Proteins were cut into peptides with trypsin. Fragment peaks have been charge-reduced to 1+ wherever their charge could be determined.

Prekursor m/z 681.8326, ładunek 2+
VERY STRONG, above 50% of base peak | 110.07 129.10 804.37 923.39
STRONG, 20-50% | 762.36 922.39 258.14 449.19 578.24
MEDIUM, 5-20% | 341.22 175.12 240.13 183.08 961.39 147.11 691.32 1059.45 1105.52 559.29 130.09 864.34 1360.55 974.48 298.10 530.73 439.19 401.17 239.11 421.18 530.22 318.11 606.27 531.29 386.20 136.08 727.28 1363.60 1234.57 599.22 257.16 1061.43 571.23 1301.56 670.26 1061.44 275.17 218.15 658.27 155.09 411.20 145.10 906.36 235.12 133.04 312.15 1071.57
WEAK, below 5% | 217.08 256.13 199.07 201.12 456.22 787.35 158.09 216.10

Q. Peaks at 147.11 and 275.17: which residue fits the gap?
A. The difference is 128.06, which corresponds to glutamine (Q), residue mass 128.06.

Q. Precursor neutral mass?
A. From (m/z − 1.00728) × 2 we get 1361.651 Da.

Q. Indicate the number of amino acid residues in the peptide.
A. Residue count: 12.

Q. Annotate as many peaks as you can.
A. {"y1": 147.11, "y2": 275.17, "y5": 606.27, "y7": 804.37, "y9": 974.48, "y10": 1105.52, "y11": 1234.57, "b2": 258.14, "b5": 559.29, "y1-H2O": 129.10, "y1-NH3": 130.09, "y2-H2O": 257.16, "y3-H2O": 386.20, "y7-NH3": 787.35, "b2-H2O": 240.13, "EMG internal": 318.11, "PTSD internal": 401.17, "PTSDEQ internal": 658.27}

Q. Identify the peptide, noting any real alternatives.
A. KEMGLPTSDEQK
Est. probability: 99%
Also possible: -